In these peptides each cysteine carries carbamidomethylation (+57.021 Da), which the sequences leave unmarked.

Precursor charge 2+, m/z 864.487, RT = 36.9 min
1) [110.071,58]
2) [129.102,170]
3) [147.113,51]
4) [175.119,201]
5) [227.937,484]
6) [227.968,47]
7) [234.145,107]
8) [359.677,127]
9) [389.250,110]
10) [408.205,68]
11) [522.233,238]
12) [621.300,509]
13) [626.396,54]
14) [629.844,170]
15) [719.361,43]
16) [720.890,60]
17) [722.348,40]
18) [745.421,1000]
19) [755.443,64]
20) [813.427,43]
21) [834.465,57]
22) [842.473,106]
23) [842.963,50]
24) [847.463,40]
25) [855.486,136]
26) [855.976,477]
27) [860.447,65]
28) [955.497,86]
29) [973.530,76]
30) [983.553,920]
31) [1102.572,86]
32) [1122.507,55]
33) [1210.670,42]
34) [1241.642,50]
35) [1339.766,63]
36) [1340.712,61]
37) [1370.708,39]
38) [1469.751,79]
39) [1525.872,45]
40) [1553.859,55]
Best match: LKVEREIDGGLETLR [98%]
Modified residues: none
Theoretical neutral mass: 1726.9577 Da
Order not shown by the fragments: L1-E4, G9-L11
Peaks accounted for: y1 = 175.119, y3 = 389.250, b5 = 626.396, y11++ = 629.844, b13++ = 720.890, y7 = 745.421, b6 = 755.443, prec-H2O++ = 855.486, prec-NH3++ = 855.976, y8 = 860.447, y9 = 973.530, b8 = 983.553, y10 = 1102.572, b11 = 1210.670, y11-NH3 = 1241.642, y13-NH3 = 1469.751, b14 = 1553.859

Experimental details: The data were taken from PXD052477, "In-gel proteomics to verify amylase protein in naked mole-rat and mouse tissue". Species listed for the study: Mus musculus and Heterocephalus glaber. Cleaved with trypsin. The peptide ions were fragmented by HCD; the mass spectrometer was Orbitrap Exploris 480.